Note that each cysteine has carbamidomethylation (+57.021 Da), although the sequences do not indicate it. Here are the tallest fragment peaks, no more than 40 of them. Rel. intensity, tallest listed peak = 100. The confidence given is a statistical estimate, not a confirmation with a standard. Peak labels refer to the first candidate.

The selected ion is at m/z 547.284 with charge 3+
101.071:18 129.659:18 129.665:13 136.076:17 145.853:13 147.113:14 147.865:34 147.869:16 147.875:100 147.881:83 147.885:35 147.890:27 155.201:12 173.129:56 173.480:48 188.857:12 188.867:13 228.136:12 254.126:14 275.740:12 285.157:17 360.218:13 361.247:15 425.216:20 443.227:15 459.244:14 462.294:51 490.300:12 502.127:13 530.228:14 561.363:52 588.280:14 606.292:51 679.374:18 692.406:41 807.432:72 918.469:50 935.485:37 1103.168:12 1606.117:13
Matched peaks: y1 = 147.113, y3 = 361.247, y4 = 462.294, y5 = 561.363, y6 = 692.406, y7 = 807.432, y8 = 935.485, b3 = 285.157, b6 = 606.292, y8-17 = 918.469, y8-18^2 = 459.244, b6-18 = 588.280, a1 = 101.071, int. VQ = 228.136, Y immonium = 136.076
Possible identities: {"QGVYSAVQDMVTTLK": "very high"}
Modifications: none
Elemental formula: C71H118N18O24S
Share of listed intensity explained: 43%
From protein: Methyl-accepting chemotaxis protein (DVU_1975, Q72AL7)
Species: Nitratidesulfovibrio vulgaris

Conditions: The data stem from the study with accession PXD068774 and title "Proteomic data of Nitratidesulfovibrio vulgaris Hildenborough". This one is from Nitratidesulfovibrio vulgaris str. Hildenborough. The study examines how the sulfonamide antibiotic sulfamethoxazole (SMX) affects the physiology and proteome of the sulfate-reducing bacterium Nitratidesulfovibrio vulgaris Hildenborough, which transforms SMX anaerobically. Triplicate cultures grown on hydrogen plus acetate with sulfate, with or without 100 µM SMX, and SMX cultures grown with lactate and sulfate were harvested in stationary phase for label-free shotgun proteomics. Conditions of this sample: strain: Hildenborough DSM 644; material: whole cell pellet; treatment: no sulfamethoxazole; dose: 0 µM; medium: hydrogen, acetate, sulfate; time: day 31, late stationary phase; extract: tryptic digest of crude extract. The proteins had been digested by trypsin. The spectra come from Orbitrap Fusion, and fragmentation was by HCD.